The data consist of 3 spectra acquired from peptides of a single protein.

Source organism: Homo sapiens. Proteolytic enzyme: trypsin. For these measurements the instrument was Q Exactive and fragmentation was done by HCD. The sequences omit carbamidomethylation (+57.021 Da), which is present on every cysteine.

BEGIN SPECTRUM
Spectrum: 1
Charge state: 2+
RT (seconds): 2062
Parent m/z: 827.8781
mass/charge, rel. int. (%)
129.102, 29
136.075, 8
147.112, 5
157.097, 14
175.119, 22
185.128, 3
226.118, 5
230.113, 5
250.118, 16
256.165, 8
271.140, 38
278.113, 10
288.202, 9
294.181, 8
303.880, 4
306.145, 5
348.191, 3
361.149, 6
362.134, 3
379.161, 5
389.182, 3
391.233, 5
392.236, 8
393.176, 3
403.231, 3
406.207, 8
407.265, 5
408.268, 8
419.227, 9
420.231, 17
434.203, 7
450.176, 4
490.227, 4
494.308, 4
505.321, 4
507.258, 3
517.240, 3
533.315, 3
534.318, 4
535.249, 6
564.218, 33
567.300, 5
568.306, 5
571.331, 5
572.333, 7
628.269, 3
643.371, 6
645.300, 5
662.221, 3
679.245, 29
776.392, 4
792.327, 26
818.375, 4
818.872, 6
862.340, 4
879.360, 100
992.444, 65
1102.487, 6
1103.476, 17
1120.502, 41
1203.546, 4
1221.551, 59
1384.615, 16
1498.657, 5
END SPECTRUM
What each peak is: 175.119 [y1], 450.176 [y3], 564.218 [y4], 679.245 [y5], 792.327 [y6], 879.360 [y7], 992.444 [y8], 1120.502 [y9], 1221.551 [y10], 1384.615 [y11], 1498.657 [y12], 157.097 [b2], 271.140 [b3], 434.203 [b4], 535.249 [b5], 776.392 [b7], 662.221 [y5-NH3], 862.340 [y7-NH3], 1102.487 [y9-H2O], 1103.476 [y9-NH3], 1203.546 [y10-H2O], 517.240 [b5-H2O], 645.300 [b6-H2O], 129.102 [a2], 406.207 [a4], 507.258 [a5], 818.872 [prec-H2O 2+], 230.113 [TQ internal], 250.118 [NY-CO internal], 278.113 [NY internal], 361.149 [NYT-H2O internal], 379.161 [NYT internal], 393.176 [YTQ internal], 136.075 [imm Y]
Leading candidate: GVNYTQLSIDNCDR (0.99)

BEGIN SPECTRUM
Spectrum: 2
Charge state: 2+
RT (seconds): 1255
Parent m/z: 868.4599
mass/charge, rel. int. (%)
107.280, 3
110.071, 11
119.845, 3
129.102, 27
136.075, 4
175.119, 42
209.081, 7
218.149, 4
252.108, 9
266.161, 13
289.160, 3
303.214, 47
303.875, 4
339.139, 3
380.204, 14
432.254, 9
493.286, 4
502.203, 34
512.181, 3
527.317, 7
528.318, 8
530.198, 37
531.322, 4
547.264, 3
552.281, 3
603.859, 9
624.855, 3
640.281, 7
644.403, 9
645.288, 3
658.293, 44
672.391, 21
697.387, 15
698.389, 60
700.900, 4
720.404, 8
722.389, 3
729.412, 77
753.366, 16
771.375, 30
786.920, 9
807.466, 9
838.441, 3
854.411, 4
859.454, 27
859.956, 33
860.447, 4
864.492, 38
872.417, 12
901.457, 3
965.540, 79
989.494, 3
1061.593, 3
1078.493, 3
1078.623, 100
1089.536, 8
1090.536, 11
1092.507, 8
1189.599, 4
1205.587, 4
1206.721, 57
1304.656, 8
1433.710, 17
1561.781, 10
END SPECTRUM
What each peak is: 175.119 [y1], 303.214 [y2], 432.254 [y3], 531.322 [y4], 644.403 [y5], 807.466 [y6], 864.492 [y7], 965.540 [y8], 1078.623 [y9], 1206.721 [y10], 603.859 [y10 2+], 672.391 [y11 2+], 700.900 [y12 2+], 729.412 [y13 2+], 786.920 [y14 2+], 530.198 [b5], 658.293 [b6], 771.375 [b7], 872.417 [b8], 1092.507 [b10], 1205.587 [b11], 1304.656 [b12], 1433.710 [b13], 1561.781 [b14], 1061.593 [y9-NH3], 720.404 [y13-H2O 2+], 512.181 [b5-H2O], 640.281 [b6-H2O], 753.366 [b7-H2O], 854.411 [b8-H2O], 502.203 [a5], 859.454 [prec-H2O 2+], 859.956 [prec-NH3 2+], 252.108 [GGH internal], 266.161 [HK internal], 380.204 [GGHK internal], 110.071 [imm H], 136.075 [imm Y]
Leading candidate: YDGGHKLTGYIVEKR (0.99)

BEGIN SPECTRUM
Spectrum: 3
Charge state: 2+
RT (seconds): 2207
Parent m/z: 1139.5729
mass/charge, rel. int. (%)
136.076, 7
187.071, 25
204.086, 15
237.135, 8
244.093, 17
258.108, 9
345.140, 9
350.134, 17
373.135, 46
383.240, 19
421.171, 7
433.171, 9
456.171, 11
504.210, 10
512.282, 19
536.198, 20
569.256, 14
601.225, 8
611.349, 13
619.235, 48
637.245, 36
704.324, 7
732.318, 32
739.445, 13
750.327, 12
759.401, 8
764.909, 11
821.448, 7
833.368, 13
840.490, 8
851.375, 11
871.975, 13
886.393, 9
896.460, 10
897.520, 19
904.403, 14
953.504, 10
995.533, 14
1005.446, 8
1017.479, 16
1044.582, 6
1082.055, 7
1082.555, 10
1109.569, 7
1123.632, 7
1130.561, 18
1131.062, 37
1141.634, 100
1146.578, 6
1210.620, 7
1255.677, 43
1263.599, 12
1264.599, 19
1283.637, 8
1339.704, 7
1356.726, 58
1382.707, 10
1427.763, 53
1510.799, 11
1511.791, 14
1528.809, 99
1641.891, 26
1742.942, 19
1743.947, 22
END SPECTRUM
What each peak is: 383.240 [y3], 512.282 [y4], 611.349 [y5], 739.445 [y6], 840.490 [y7], 897.520 [y8], 1044.582 [y9], 1141.634 [y10], 1255.677 [y11], 1356.726 [y12], 1427.763 [y13], 1528.809 [y14], 764.909 [y14 2+], 1641.891 [y15], 821.448 [y15 2+], 1742.942 [y16], 871.975 [y16 2+], 953.504 [y17 2+], 1082.055 [y20 2+], 187.071 [b2], 244.093 [b3], 373.135 [b4], 536.198 [b5], 637.245 [b6], 750.327 [b7], 851.375 [b8], 1123.632 [y10-H2O], 1339.704 [y12-NH3], 1510.799 [y14-H2O], 1511.791 [y14-NH3], 619.235 [b6-H2O], 732.318 [b7-H2O], 833.368 [b8-H2O], 904.403 [b9-H2O], 1005.446 [b10-H2O], 345.140 [a4], 1130.561 [prec-H2O 2+], 1131.062 [prec-NH3 2+], 237.135 [HV internal], 258.108 [AGE internal], 350.134 [GEY internal], 421.171 [AGEY internal], 136.076 [imm Y], 1082.555 [y20 2+ iso1], 1743.947 [y16 iso1]
Leading candidate: DAGEYTITATNPFGTKVEHVK (0.99)

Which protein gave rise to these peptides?
Titin (TTN, Q8WZ42).